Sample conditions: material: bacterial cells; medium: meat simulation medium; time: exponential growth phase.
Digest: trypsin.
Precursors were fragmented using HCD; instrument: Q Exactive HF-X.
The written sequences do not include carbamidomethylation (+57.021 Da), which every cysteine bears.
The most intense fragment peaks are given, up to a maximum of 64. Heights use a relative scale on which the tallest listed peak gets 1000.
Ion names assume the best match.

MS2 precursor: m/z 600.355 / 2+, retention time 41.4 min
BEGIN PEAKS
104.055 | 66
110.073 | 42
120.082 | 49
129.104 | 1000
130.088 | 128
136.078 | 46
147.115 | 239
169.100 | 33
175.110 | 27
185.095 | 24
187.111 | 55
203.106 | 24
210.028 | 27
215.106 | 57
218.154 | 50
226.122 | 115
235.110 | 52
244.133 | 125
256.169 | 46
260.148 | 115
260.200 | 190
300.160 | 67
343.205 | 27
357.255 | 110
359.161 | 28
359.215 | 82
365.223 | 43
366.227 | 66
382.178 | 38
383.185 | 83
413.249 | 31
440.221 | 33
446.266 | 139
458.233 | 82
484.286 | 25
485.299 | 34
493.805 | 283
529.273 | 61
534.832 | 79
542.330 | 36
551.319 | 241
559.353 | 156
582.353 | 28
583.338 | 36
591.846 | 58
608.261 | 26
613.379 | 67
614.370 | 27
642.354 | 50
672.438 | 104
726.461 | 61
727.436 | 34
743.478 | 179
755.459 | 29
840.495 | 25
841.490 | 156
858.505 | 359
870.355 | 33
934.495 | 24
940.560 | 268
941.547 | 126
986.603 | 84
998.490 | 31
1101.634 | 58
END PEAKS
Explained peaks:
imm(M): 104.055
y1-H2O: 129.104
y1-NH3: 130.088
y1: 147.115
b2: 260.148
y2: 260.200
internal DLA: 300.160
y3: 357.255
b3: 359.215
y10++: 534.832
precursor-NH3++: 591.846
y6: 613.379
y7: 726.461
y8: 841.490
y9: 940.560
Sequence: MKVDLANAPIK
Match confidence: 99%
Molecular formula: C53H94N14O15S | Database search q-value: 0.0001 | Neutral mass: 1198.695 Da | Order not shown by the fragments: A6-A8
Probably mixed in: VDKDAIIGEIK (2+), giving b2 215.106, b3 343.205, y4 446.266, b4 458.233, b5 529.273, y5 559.353, b6 642.354, y6 672.438, y7 743.478, y8 858.505, y9 986.603, y10 1101.634